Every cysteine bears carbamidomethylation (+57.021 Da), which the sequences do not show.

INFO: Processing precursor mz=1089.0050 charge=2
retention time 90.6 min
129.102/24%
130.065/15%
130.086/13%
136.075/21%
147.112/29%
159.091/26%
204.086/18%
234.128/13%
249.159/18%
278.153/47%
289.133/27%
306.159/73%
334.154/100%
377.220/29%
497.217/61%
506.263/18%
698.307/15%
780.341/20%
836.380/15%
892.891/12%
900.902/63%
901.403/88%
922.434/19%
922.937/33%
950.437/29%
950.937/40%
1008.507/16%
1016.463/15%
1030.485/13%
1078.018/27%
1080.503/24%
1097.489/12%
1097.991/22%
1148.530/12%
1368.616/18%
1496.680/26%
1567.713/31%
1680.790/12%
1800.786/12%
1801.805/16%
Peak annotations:
  147.112 y1
  278.153 y2
  377.220 y3
  506.263 y4
  1030.485 y8
  1368.616 y11
  1496.680 y13
  1567.713 y14
  1680.790 y15
  922.434 y16++
  334.154 b2
  497.217 b3
  698.307 b12++
  836.380 b14++
  1800.786 b15
  900.902 b15++
  950.437 b16++
  129.102 y1-H2O
  130.086 y1-NH3
  306.159 a2
  1080.503 prec-NH3++
  136.075 imm Y
  159.091 imm W
  901.403 b15++ 13C
  922.937 y16++ 13C
  950.937 b16++ 13C
Top candidate: WFYIAGASHNPEYLEVMK and a sodium ion in place of a proton (+21.982 Da), position not fixed by the fragments
Confidence: 90%
Not ruled out: n/a
Source protein: Lipocalin/cytosolic fatty-acid binding domain-containing protein (LOC100050100, A0A9L0RPN5); Position in protein: 43-60

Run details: This one is from Equus caballus. Sample details: material: pregnant mare serum gonadotropin product; product: company D. Cleaved with trypsin. Spectra from Q Exactive.